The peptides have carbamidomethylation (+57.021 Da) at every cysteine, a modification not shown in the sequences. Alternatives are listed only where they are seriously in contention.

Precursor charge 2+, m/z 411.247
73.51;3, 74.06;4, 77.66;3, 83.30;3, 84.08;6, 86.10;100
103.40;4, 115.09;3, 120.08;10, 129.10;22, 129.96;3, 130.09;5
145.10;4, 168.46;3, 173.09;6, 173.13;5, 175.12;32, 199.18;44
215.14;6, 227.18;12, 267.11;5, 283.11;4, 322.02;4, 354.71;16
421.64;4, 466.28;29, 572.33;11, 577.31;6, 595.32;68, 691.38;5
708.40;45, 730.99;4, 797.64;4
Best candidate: LIGYISR
Certainty: 75%
Neutral mass: 820.479 Da
Annotated peaks: immonium L/I (86.10), y1 (175.12), a2 (199.18), b2 (227.18), y6²⁺ (354.71), y5-H2O (577.31), y5 (595.32), y6-NH3 (691.38), y6 (708.40)

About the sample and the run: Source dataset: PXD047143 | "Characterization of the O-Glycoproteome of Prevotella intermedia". Biological source: Prevotella intermedia ATCC 25611 = DSM 20706. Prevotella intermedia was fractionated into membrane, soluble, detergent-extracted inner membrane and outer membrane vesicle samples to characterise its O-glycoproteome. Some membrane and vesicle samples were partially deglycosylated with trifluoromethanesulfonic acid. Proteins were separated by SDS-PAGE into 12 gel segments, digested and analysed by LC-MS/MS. Enzyme: trypsin. Tandem mass spectra were obtained on Orbitrap Fusion Lumos.